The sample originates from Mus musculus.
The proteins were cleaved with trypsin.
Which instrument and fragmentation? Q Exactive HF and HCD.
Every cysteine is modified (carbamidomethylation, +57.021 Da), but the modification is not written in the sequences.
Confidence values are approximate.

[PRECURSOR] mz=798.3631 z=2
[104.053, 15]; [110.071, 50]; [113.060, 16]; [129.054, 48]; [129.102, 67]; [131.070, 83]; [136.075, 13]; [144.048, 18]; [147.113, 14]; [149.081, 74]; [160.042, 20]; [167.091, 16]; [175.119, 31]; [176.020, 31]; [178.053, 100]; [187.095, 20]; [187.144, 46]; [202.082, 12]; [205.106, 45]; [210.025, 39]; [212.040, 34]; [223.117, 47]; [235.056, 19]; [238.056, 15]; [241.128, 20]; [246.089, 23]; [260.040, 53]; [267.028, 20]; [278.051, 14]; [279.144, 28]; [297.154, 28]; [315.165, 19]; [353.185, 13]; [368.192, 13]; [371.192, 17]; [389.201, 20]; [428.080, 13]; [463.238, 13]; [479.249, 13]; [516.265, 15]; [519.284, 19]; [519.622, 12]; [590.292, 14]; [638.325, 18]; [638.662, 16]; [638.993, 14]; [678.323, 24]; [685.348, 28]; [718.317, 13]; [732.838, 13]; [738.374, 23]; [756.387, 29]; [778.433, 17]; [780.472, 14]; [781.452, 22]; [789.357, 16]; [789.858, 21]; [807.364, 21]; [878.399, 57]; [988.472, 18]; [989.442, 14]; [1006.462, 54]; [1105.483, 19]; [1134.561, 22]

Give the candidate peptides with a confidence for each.
MNSEKQAEECITR
Confidence in the match: 0.99
Other possibilities: none

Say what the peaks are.
  104.053 imm. M
  175.119 y1
  246.089 b2
  678.323 y5
  718.317 b6
  732.838 y12^2+
  789.357 b7
  807.364 y6
  878.399 y7
  989.442 y8-17
  1006.462 y8
  1134.561 y9

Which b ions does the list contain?
b2, b6 and b7.